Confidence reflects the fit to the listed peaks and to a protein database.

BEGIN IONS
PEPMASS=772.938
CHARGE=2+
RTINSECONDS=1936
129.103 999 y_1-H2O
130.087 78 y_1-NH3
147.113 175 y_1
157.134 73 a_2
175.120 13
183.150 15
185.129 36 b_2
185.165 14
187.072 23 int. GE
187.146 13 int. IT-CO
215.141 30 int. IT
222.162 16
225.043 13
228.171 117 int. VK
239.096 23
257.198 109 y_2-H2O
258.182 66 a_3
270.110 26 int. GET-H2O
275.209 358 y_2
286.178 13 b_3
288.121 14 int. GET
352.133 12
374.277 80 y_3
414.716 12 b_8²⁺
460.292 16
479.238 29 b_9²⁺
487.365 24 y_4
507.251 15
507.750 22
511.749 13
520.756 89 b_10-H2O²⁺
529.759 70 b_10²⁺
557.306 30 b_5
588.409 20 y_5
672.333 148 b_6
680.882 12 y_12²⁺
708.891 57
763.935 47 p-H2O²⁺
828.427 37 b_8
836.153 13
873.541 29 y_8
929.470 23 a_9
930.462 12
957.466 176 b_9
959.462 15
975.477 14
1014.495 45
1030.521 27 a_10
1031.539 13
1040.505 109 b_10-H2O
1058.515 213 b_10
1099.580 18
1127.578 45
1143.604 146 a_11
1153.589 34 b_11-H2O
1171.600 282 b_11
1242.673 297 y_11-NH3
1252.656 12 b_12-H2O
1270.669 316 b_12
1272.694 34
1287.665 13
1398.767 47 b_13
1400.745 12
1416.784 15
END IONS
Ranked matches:
- AITRDDVGETLVKK | 99%
PTMs: none; Elemental formula: C66H117N19O23; Calculated monoisotopic mass: 1543.8570 Da; Share of listed intensity explained: 90%; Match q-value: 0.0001; Protein's organism: Kuenenia stuttgartiensis; Precursor neutral mass: 1543.861 Da

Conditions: Species in the dataset: Candidatus Kuenenia stuttgartensis and Candidatus Brocadia sapporoensis. Recorded for this sample: material: enrichment culture biomass. Proteolysis was carried out with trypsin. Spectra were acquired by HCD fragmentation; the instrument was Q Exactive.